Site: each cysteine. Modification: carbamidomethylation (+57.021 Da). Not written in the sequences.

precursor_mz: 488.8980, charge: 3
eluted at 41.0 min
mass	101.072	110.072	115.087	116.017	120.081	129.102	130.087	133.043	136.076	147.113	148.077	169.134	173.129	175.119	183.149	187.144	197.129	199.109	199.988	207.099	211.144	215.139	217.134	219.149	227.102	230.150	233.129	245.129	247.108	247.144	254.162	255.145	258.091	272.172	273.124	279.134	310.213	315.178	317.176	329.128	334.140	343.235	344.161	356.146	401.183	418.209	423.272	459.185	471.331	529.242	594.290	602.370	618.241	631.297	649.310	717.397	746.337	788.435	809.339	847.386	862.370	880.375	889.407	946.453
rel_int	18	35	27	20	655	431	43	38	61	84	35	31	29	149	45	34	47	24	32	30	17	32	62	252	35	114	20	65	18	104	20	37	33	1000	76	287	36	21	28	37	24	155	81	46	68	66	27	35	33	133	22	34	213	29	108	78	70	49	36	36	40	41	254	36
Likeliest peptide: ITIPCACGGTMQR
Chance of being right: 90%
Also possible: none
Elemental formula: C58H101N19O19S3 | Error: +2.6 ppm | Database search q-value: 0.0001 | Source protein: Isoleucine--tRNA ligase (ileS, A0AAE6ITW3)
Ions assigned: {"175.119": "y1", "649.310": "y6", "809.339": "y7", "880.375": "y8", "215.139": "b2", "631.297": "y6-H2O", "862.370": "y8-H2O", "197.129": "b2-H2O", "310.213": "b3-H2O", "187.144": "a2", "101.072": "immonium Q", "133.043": "immonium C(cam)"}

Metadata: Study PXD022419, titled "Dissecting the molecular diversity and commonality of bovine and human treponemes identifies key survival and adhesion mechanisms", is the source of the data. Protease for the digest: trypsin. These spectra were measured on Q Exactive.